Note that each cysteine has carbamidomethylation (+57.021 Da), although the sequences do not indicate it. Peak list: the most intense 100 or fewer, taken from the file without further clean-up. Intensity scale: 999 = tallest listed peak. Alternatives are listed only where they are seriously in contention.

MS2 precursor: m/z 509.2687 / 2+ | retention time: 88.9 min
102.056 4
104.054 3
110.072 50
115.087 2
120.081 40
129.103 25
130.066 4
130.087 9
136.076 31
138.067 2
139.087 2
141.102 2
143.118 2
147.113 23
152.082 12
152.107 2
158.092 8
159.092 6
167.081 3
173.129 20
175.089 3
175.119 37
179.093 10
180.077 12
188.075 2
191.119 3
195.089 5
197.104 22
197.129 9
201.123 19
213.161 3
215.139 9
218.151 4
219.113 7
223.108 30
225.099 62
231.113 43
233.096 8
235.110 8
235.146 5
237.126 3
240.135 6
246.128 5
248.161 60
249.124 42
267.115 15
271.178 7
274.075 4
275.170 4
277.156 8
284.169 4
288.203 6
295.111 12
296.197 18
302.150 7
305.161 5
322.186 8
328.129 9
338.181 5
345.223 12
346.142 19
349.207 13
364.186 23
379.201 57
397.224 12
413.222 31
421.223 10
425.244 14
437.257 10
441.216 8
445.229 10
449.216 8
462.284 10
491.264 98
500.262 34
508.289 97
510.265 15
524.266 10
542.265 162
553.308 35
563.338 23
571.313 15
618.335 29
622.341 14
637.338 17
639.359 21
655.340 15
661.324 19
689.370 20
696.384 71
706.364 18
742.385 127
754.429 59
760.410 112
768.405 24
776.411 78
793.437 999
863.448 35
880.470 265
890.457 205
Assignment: HSPGFFGLR
Estimated confidence: 99%
Intensity explained: 49% | Backbone bonds with an ion: 7 of 8 | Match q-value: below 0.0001 | Protein: Adenylosuccinate lyase, putative (BN1205_028510, B6KRK8) | Position in protein: 361-369 | Taxon: Toxoplasma gondii
Assignments: y(1) (175.12); y(2) (288.20); y(3) (345.22); y(5) (639.36); y(6) (696.38); y(7) (793.44); y(7)²⁺ (397.22); y(8) (880.47); b(2) (225.10); y(1)-NH3 (158.09); y(2)-NH3 (271.18); y(5)-NH3 (622.34); y(7)-NH3 (776.41); y(8)-NH3 (863.45); a(2) (197.10); p-H2O²⁺ (500.26); int(PGF) (302.15); int(PGFF) (449.22); imm H (110.07); imm F (120.08)

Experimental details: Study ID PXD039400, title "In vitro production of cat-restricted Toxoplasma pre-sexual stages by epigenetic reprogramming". Organisms in this study: Homo sapiens and Toxoplasma gondii RH. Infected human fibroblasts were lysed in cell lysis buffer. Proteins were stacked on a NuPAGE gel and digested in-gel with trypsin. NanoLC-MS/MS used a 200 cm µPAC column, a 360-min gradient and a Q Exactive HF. The sample: strain: RH AP2XII-1 mAID / AP2XI-2 mAID; material: infected human foreskin fibroblast cells; genotype: AP2XII-1 and AP2XI-2 conditional double knockdown (auxin-inducible degron); treatment: indole-3-acetic acid (AP2 depletion); time: 48 h; medium: DMEM with 10% fetal bovine serum. Enzymatic digestion was performed using trypsin. The measurements were made on Q Exactive HF.